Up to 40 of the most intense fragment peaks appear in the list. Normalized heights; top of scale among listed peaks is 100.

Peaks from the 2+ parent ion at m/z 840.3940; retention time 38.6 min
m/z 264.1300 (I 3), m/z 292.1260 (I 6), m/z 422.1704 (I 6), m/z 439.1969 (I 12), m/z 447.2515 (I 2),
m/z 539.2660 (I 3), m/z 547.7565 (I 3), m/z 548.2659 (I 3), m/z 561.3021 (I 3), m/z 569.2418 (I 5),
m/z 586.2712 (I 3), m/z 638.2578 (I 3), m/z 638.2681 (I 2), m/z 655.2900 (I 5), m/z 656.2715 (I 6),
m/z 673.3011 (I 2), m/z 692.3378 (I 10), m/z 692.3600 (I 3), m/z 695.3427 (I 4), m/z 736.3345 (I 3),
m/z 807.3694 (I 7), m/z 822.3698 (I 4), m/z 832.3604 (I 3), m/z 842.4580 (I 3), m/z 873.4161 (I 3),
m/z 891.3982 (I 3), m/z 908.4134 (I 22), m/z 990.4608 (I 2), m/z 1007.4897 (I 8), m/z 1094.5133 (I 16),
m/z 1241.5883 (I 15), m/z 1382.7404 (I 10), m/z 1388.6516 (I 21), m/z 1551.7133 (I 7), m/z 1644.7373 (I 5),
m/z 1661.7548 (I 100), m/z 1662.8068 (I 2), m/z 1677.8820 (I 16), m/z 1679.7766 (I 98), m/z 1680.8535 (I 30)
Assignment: QYFFSVTDMNKDGK - 99%
PTMs: none | Elemental formula: C75H110N18O24S | Error: +4.4 ppm | Bond coverage: 10 of 13 | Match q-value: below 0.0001 | Neutral mass: 1678.773 Da | Order not fixed by the main ion series: K11-K14
Assigned peaks: 264.13 is a2+; 292.13 is b2+; 422.17 is b3-NH3+; 439.20 is b3+; 447.25 is y4+; 547.76 is y10++; 561.30 is y5+; 569.24 is b4-NH3+; 586.27 is b4+; 655.29 is b5-H2O+; 656.27 is b5-NH3+; 673.30 is b5+; 692.34 is y6+; 807.37 is y7+; 873.42 is b7+; 891.40 is y8-NH3+; 908.41 is y8+; 990.46 is y9-NH3+; 1007.49 is y9+; 1094.51 is y10+; 1241.59 is y11+; 1388.65 is y12+; 1551.71 is y13+; 1679.78 is p+

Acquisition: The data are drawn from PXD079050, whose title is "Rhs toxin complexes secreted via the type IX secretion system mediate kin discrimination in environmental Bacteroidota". Sample species: Chryseobacterium nematophagum. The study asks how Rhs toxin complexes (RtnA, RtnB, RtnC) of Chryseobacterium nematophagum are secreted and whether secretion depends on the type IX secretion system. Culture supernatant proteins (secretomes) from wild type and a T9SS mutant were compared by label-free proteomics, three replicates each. Sample conditions: material: culture supernatant (secreted proteins); genotype: wild type; time: overnight culture; extract: TCA precipitation. Enzymatic digestion was performed using trypsin. Source instrument: timsTOF HT.